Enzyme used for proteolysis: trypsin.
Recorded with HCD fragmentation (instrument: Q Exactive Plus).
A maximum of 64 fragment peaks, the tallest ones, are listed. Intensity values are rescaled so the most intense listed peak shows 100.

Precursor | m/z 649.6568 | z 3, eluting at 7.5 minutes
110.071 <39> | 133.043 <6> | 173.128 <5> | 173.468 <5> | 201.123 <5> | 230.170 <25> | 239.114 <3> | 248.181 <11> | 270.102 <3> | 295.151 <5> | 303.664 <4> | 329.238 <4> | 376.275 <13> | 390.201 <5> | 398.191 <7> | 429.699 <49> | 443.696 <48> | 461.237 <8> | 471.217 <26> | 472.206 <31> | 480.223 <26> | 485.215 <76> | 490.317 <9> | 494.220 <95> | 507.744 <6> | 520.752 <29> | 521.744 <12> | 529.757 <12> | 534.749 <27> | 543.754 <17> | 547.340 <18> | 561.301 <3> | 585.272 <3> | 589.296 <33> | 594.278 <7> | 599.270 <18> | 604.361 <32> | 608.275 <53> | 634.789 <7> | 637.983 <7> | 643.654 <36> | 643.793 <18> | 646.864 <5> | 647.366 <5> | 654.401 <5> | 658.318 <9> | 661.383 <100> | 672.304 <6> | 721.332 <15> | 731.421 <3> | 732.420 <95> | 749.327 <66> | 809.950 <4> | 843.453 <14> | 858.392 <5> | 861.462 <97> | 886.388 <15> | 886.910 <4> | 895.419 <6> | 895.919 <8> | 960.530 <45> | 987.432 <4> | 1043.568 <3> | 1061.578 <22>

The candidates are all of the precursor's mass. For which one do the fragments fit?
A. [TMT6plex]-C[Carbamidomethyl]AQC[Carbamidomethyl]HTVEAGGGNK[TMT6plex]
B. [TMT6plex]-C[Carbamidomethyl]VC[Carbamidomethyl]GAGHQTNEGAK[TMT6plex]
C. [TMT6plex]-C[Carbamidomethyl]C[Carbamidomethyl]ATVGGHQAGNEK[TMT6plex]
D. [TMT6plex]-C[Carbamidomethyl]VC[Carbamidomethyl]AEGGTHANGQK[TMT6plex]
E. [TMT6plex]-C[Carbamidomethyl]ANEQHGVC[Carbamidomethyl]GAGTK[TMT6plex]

Answer: A ([TMT6plex]-C[Carbamidomethyl]AQC[Carbamidomethyl]HTVEAGGGNK[TMT6plex]). Matched b and y fragment ions: 21 for A, 2 for B, 2 for C, 2 for D and 4 for E.

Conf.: very strong
Assignments:
y1 376.275
y2 490.317
y3 547.340
y4 604.361
y5 661.383
y6 732.420
y7 861.462
y8 960.530
y9 1061.578
b1 390.201
b2 461.237
b3 589.296
b4 749.327
b5 886.388
b5++ 443.696
b6 987.432
b6++ 494.220
b7++ 543.754
b8++ 608.275
b9++ 643.793
b10++ 672.304
y7-H2O 843.453
y9-H2O 1043.568
b6-H2O++ 485.215
b7-H2O++ 534.749
b8-H2O++ 599.270
b9-H2O++ 634.789
a3 561.301
a4 721.332
a5 858.392
parent-H2O+++ 643.654
int TV-CO 173.128
int TV 201.123
int HT 239.114
H immonium 110.071
C(cam) immonium 133.043
tag ion 230.170